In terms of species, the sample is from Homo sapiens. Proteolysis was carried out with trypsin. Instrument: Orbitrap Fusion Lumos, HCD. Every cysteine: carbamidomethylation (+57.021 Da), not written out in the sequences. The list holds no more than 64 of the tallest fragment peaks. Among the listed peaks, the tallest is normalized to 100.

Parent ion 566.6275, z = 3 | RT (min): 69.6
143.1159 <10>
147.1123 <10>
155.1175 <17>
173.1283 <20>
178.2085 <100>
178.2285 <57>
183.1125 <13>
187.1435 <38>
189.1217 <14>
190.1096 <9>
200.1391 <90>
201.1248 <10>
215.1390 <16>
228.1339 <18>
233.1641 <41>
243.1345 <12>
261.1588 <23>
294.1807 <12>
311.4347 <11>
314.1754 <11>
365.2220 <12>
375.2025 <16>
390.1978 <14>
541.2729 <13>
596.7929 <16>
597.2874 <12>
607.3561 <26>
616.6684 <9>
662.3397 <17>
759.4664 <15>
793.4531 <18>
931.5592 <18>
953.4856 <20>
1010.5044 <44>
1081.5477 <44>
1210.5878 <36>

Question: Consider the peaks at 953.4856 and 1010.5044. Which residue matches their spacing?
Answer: The separation is 57.0188, consistent with glycine (G) at residue mass 57.0215.

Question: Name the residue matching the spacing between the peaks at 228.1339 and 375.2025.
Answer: The spacing of 147.0686 matches phenylalanine (F), whose residue mass is 147.0684.

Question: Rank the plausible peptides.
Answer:
  NLFIEAGCSVK(gg)AFK (confidence 0.99)

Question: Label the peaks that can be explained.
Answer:
| m/z | ion |
|---|---|
| 147.1123 | y1 |
| 183.1125 | y3++ |
| 200.1391 | a2 |
| 215.1390 | internal-IE-CO |
| 228.1339 | b2 |
| 233.1641 | internal-LF-CO |
| 243.1345 | internal-IE |
| 261.1588 | internal-LF |
| 294.1807 | y2 |
| 365.2220 | y3 |
| 375.2025 | b3 |
| 541.2729 | y9++ |
| 596.7929 | y10-H2O++ |
| 597.2874 | y10-NH3++ |
| 607.3561 | y4 |
| 662.3397 | y11++ |
| 793.4531 | y6 |
| 953.4856 | y7 |
| 1010.5044 | y8 |
| 1081.5477 | y9 |
| 1210.5878 | y10 |

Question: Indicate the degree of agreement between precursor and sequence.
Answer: Against the calculated m/z of 566.6275, the error is 0.0 ppm.

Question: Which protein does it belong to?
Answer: Polypyrimidine tract-binding protein 3 (PTBP3, O95758), residues 493 to 506.

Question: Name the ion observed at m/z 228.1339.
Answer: mz=228.1339; ion=b2; description=the first 2 residues (NL), charge 1+